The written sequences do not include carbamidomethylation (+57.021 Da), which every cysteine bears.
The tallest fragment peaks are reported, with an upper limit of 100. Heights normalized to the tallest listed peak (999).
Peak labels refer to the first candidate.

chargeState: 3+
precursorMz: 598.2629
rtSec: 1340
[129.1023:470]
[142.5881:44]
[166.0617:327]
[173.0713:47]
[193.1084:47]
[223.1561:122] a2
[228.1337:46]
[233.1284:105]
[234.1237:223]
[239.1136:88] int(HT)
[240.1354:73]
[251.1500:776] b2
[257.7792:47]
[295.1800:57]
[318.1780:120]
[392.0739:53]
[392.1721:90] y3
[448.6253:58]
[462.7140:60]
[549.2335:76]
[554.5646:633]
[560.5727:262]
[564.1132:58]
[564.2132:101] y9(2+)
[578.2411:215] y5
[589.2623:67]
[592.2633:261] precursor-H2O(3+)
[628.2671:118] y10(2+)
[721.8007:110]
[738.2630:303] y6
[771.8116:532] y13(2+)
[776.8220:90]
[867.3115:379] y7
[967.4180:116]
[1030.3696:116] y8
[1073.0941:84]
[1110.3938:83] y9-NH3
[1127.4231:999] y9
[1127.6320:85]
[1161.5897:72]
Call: IHTGEKPYECGECGR
Probability correct: 80%
Close rivals: IHTGEKPYECNECR (confidence 5%)
The fragments do not clearly separate these candidates.
Precursor neutral mass: 1791.767 Da

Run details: Sampled organism(s): Homo sapiens. Experimental condition: strain: U2OS; treatment: hydroxyurea; time: 2 h; extract: His10-SUMO-2 conjugate purification (denaturing). Enzyme: trypsin. These are HCD spectra.